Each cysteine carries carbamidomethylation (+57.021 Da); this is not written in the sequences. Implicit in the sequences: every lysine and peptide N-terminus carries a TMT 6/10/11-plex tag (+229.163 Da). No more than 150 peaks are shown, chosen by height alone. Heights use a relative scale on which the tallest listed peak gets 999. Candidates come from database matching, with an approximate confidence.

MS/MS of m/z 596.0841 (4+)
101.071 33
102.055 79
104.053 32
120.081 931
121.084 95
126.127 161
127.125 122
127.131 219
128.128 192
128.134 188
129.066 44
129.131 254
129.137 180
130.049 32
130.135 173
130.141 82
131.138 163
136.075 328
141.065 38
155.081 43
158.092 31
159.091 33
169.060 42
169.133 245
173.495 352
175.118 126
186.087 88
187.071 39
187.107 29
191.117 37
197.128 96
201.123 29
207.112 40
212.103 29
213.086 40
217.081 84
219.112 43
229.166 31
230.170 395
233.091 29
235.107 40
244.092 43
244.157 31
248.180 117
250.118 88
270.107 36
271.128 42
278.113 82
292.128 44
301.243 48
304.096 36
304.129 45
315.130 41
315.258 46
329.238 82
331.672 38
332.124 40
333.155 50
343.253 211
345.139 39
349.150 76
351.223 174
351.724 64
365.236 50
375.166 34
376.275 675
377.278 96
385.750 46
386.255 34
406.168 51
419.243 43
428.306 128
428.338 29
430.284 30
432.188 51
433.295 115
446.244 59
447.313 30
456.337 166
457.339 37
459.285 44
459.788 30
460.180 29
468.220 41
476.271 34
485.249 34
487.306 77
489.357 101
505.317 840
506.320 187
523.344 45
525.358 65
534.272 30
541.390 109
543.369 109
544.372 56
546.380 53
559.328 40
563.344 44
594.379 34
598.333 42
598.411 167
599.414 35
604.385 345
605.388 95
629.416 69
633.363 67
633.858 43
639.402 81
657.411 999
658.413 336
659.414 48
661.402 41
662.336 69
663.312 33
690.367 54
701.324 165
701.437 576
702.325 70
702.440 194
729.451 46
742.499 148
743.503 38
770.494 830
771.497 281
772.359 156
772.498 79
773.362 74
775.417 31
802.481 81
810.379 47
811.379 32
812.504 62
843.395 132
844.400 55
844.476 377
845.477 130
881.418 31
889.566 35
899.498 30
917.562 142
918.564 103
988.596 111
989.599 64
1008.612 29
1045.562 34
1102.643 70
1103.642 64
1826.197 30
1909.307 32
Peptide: LLSNLFANYAGADTPVEK
ID confidence: 0.99
Mods: only the fixed ones
Share of listed intensity explained: 73%
Measured neutral mass: 2380.307 Da
Order not fixed by the main ion series: Y9-A10, G11-D13
Ions assigned: 101.071 = internal AG-CO, 102.055 = immonium E, 120.081 = immonium F, 121.084 = immonium F isotope, 126.127 = reporter, 127.125 = reporter, 127.131 = reporter, 128.128 = reporter, 128.134 = reporter, 129.066 = internal AG, 129.131 = reporter, 129.137 = reporter, 130.135 = reporter, 130.141 = reporter, 131.138 = reporter, 136.075 = immonium Y, 158.092 = internal AN-CO, 169.133 = internal PV-CO, 186.087 = internal AN, 187.071 = internal AD, 191.117 = internal FA-CO, 197.128 = internal PV, 201.123 = internal LS, 207.112 = internal YA-CO, 217.081 = internal DT, 219.112 = internal FA, 230.170 = tag ion, 235.107 = internal YA, 244.092 = internal GAD, 244.157 = y2-H2O++, 250.118 = internal NY-CO, 278.113 = internal NY, 292.128 = internal YAG, 315.130 = internal AGAD, 315.258 = a1, 333.155 = internal FAN, 343.253 = b1, 345.139 = internal GADT, 349.150 = internal ANY, 351.223 = y4++, 351.724 = y4++ isotope, 376.275 = y1, 377.278 = y1 isotope, 406.168 = internal NYAG, 428.338 = a2, 456.337 = b2, 457.339 = b2 isotope, 487.306 = y2-H2O, 505.317 = y2, 506.320 = y2 isotope, 525.358 = b3-H2O, 543.369 = b3, 544.372 = b3 isotope, 604.385 = y3, 605.388 = y3 isotope, 629.416 = a4, 639.402 = b4-H2O, 657.411 = b4, 658.413 = b4 isotope, 659.414 = b4 2nd isotope, 701.437 = y4, 702.440 = y4 isotope, 742.499 = a5, 743.503 = a5 isotope, 770.494 = b5, 771.497 = b5 isotope, 772.498 = b5 2nd isotope, 802.481 = y5, 889.566 = a6, 899.498 = y6-H2O, 917.562 = b6, 918.564 = b6 isotope, 988.596 = b7, 989.599 = b7 isotope, 1045.562 = y8, 1102.643 = b8, 1103.642 = b8 isotope

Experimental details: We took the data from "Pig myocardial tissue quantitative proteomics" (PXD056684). In terms of species, the sample is from Sus scrofa domesticus. Recorded for this sample: strain: Large White; material: myocardial tissue. Protease used: trypsin. Spectra from Orbitrap Fusion, fragmentation method HCD.